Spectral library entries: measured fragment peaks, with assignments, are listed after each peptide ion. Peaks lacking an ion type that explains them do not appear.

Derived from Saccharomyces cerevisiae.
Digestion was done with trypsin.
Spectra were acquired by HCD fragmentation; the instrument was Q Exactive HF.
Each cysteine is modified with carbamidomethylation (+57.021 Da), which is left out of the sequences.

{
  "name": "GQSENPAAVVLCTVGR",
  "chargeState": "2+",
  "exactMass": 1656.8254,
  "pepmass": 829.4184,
  "mass_to_charge": [101.0714, 102.0555, 169.0612, 175.1198, 186.0874, 240.1347, 242.1505, 255.1101, 273.1190, 331.1236, 339.2042, 438.2738, 571.8193, 592.2885, 705.3752, 804.4417, 903.5103, 974.5505, 1045.5833, 1142.6370, 1256.6748],
  "relInt": [29, 14, 14, 24, 34, 14, 19, 15, 17, 17, 24, 19, 10, 19, 28, 45, 36, 29, 15, 100, 21],
  "annotation": ["immonium Q", "immonium E", "b2-17", "y1", "b2", "internal PAA", "internal AAV", "b3-18", "b3", "internal SEN", "internal PAAV", "internal PAAVV", "y11(2+)", "y5", "y6", "y7", "y8", "y9", "y10", "y11", "y12"]
}
Est. probability: 0.99